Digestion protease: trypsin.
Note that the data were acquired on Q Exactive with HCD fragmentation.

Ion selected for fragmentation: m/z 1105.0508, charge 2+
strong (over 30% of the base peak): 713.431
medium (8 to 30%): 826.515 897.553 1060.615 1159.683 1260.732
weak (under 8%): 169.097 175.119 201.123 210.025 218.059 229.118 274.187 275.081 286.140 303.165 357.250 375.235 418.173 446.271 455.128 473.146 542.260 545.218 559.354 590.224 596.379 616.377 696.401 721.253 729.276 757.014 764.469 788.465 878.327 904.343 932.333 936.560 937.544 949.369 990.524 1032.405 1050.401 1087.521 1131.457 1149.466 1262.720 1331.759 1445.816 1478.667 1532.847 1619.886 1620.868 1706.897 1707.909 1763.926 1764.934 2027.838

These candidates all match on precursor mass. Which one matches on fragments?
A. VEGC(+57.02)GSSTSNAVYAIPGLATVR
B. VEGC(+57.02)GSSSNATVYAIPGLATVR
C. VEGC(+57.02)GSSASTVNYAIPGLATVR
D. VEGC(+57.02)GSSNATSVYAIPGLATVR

VEGC(+57.02)GSSSNATVYAIPGLATVR, candidate B. Matching the b and y ions to the spectrum gives 20 for A, 23 for B, 18 for C and 20 for D.

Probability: 99%
What each peak is: [(175.12, "y1+"), (201.12, "a2+"), (218.06, "int(GC(+57.02))"), (229.12, "b2+"), (274.19, "y2+"), (275.08, "int(GC(+57.02)G)"), (286.14, "b3+"), (375.24, "y3+"), (446.27, "y4+"), (559.35, "y5+"), (590.22, "b6+"), (616.38, "y6+"), (696.40, "y7-NH3+"), (713.43, "y7+"), (826.52, "y8+"), (878.33, "b9+"), (897.55, "y9+"), (932.33, "b10-NH3+"), (949.37, "b10+"), (1032.41, "b11-H2O+"), (1060.62, "y10+"), (1159.68, "y11+"), (1260.73, "y12+"), (1331.76, "y13+"), (1445.82, "y14+"), (1478.67, "b15-H2O+"), (1532.85, "y15+"), (1619.89, "y16+"), (1706.90, "y17+"), (1707.91, "y17+ isotope"), (1763.93, "y18+"), (1764.93, "y18+ isotope")]